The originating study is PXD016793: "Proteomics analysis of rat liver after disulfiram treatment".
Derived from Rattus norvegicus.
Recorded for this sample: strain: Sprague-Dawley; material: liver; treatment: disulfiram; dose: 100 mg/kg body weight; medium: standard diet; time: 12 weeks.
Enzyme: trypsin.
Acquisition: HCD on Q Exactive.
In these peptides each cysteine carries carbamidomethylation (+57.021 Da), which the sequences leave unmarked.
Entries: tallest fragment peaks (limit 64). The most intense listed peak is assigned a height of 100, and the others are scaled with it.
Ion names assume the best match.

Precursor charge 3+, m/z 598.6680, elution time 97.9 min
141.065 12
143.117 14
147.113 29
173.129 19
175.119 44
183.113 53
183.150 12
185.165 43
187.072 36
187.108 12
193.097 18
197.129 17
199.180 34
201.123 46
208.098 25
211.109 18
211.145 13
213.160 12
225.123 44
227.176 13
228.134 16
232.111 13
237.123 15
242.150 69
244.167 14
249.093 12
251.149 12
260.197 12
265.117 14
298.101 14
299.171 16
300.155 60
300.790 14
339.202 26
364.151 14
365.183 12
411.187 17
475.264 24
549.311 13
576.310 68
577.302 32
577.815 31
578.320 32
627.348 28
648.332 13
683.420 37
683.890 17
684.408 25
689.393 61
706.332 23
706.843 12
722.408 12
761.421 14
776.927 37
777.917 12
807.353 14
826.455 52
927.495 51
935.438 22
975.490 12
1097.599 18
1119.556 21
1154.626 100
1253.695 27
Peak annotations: y1 +R at 175.119 | y4 +AQT at 475.264 | y5 +T at 576.310 | y6 +L at 689.393 | y7 +H at 826.455 | y8 +T at 927.495 | y10 +GL at 1097.599 | y10^2 at 549.311 | y11 +G at 1154.626 | y11^2 at 577.815 | y12 +V at 1253.695 | y12^2 at 627.348 | y13^2 +L at 683.890 | y15^2 +GE at 776.927 | b2 +LQ at 242.150 | b3 +G at 299.171 | b2-17 at 225.123 | b4-17 at 411.187 | internal LV-28 at 185.165 | internal GE at 187.072 | internal LV at 213.160 | internal GGL at 228.134 | internal HL at 251.149 | internal GEL at 300.155 | y11^2+i at 578.320
ID: LQGELVGGLTHLTAQTR (prob. 99%)
Formula: C77H132N24O25
Monoisotopic mass: 1792.9795 Da
Mass error: +1.5 ppm
Bonds covered: 12 of 16